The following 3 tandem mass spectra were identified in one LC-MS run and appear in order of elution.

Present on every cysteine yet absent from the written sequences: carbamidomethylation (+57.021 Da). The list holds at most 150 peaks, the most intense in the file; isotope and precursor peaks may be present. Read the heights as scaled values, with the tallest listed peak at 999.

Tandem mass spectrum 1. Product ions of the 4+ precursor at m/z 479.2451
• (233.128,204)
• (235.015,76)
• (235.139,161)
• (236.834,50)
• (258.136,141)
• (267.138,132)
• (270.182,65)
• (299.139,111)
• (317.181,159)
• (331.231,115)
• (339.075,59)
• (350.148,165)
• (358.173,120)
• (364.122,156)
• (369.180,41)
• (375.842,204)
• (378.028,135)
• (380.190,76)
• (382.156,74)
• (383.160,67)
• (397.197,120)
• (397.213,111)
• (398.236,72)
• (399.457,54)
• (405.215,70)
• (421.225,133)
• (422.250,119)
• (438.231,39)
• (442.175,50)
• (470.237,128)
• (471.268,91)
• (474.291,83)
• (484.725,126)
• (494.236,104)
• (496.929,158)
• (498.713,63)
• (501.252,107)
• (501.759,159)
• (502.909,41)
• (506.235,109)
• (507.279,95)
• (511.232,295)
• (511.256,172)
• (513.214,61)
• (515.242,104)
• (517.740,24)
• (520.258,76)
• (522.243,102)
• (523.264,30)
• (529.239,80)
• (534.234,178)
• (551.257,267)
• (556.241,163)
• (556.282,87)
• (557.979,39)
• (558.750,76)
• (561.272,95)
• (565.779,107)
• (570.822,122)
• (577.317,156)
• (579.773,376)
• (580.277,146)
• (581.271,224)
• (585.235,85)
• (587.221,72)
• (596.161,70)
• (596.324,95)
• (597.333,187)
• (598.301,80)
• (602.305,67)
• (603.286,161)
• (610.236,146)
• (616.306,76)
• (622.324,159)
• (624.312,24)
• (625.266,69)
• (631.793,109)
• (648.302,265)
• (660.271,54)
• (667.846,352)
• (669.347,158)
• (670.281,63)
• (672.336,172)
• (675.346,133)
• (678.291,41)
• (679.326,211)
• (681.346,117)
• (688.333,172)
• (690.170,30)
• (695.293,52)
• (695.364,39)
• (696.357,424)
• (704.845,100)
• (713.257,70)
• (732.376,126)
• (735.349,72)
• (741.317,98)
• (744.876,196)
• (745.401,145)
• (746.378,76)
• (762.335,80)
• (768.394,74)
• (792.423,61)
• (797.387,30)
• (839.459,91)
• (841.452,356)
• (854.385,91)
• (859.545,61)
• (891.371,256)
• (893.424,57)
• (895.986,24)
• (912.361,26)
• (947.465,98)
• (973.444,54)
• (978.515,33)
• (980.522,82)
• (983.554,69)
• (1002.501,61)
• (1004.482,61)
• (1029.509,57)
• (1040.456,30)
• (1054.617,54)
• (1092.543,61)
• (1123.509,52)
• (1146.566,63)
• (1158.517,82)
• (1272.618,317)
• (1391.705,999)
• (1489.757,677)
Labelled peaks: 331.231: y3 | 597.333: y5 | 841.452: y7 | 421.225: y7^2+ | 978.515: y8 | 1092.543: y9 | 667.846: y11^2+ | 1391.705: y12 | 696.357: y12^2+ | 744.876: y13^2+ | 496.929: y13^3+ | 523.264: b4 | 602.305: y10-H2O^2+ | 675.346: b6-H2O | 235.139: a2 | 380.190: int. HEI | 494.236: int. LENH | 511.232: int. PFHE | 624.312: int. PFHEI
Ranked matches:
1. VYYPGLENHPFHEIAK (90%)
Species: Flavobacterium johnsoniae

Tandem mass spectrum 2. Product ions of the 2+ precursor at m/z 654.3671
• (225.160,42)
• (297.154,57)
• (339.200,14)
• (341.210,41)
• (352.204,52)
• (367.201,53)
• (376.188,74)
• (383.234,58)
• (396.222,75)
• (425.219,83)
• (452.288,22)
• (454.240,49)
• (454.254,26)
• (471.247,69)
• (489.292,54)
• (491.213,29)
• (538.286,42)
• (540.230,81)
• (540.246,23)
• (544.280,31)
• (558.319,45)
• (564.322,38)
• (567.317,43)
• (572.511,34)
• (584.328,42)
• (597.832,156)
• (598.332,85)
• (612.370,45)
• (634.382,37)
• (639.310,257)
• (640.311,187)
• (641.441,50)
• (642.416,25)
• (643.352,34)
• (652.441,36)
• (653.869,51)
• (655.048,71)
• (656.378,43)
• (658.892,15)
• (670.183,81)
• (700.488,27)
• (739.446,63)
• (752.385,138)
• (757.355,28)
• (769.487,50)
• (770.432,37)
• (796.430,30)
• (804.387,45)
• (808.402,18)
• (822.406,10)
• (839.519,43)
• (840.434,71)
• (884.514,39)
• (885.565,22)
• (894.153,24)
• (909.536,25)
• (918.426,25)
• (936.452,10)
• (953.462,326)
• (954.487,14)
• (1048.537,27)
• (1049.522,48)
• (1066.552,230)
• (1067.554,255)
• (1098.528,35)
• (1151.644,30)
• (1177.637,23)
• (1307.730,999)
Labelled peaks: 425.219: y3 | 540.246: y4 | 639.310: y5 | 752.385: y6 | 953.462: y8 | 1066.552: y9 | 597.832: y10^2+ | 567.317: b10^2+ | 822.406: y7-NH3 | 936.452: y8-NH3 | 1048.537: y9-H2O | 1049.522: y9-NH3 | 1177.637: y10-NH3 | 225.160: b2-NH3 | 452.288: b4-NH3 | 558.319: b10-H2O^2+ | 1307.730: precursor | 598.332: y10^2+ 13C | 640.311: y5 13C | 1067.554: y9 13C
Ranked matches:
1. IKLNSIVDYSR (99%)

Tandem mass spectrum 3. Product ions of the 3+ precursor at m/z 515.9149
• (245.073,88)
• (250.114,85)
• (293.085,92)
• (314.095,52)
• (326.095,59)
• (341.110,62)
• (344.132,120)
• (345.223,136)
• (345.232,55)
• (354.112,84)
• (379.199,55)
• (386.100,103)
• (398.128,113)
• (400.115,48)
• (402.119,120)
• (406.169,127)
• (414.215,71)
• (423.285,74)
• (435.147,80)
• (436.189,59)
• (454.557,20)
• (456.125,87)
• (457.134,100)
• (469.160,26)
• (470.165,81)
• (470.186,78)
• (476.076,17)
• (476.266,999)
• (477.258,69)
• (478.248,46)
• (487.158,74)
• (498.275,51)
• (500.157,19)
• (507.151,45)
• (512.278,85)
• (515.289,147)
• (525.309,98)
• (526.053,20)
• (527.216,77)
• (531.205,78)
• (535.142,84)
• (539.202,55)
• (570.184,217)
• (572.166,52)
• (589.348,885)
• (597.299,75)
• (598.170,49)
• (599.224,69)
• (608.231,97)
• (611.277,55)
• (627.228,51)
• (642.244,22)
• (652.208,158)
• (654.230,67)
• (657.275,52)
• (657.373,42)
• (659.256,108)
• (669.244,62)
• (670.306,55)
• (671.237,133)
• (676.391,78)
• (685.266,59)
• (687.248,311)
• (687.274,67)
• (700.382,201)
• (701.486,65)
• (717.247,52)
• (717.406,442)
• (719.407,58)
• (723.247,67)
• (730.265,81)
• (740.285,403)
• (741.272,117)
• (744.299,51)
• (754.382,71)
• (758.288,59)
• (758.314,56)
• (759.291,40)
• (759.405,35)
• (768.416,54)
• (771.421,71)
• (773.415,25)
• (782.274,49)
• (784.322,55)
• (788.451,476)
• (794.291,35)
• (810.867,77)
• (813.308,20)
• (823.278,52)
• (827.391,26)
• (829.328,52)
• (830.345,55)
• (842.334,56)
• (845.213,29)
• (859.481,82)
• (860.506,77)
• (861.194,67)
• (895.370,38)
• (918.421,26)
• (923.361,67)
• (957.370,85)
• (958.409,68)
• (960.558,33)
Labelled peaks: 345.223: y3 | 476.266: y4 | 589.348: y5 | 717.406: y6 | 788.451: y7 | 859.481: y8 | 687.248: b7 | 758.288: b8 | 829.328: b9 | 957.370: b10 | 700.382: y6-NH3 | 771.421: y7-NH3 | 570.184: b6-H2O | 669.244: b7-H2O | 740.285: b8-H2O | 741.272: b8-NH3 | 759.291: b8 13C
Ranked matches:
1. GDDEGNVAAQLMGIR (90%)
Species: Flavobacterium johnsoniae

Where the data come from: The sample is from Flavobacterium johnsoniae. Sample details: medium: CYE medium. Proteins were digested with trypsin. The spectra were recorded on timsTOF Pro.